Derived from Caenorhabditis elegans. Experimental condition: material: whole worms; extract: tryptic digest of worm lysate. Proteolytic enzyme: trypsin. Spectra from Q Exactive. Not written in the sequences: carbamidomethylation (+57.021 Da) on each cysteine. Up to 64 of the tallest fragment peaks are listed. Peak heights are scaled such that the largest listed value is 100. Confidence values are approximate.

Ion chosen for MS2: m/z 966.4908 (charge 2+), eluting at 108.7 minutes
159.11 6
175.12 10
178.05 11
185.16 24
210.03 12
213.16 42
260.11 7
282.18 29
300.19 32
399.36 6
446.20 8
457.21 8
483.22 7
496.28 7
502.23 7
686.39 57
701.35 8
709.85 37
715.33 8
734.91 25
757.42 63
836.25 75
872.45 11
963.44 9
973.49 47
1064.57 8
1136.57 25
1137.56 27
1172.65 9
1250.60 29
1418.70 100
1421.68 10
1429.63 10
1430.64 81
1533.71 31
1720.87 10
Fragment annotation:
1418.70 y13
757.42 y7
686.39 y6
973.49 y9
213.16 b2
709.85 y13++
300.19 b3
1533.71 y14
1250.60 y11
282.18 b3-H2O
1137.56 y10 isotope
1136.57 y10
185.16 a2
872.45 y8
175.12 y1
446.20 PANY internal
496.28 b5-H2O
Interpretation: VLSVDPANYTDAPTEAIR
P(correct): 99%
Alternative assignments: none found
Modified residues: none
Monoisotopic mass: 1930.9636 Da
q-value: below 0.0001
From protein: 5-oxoprolinase (CELE_Y38F2AR.12, A0A9S2)
Position in protein: 32-49
Species: Caenorhabditis elegans
Neutral mass: 1930.967 Da
Stretches of unproven order: V1-L2, P6-A7, P13-I17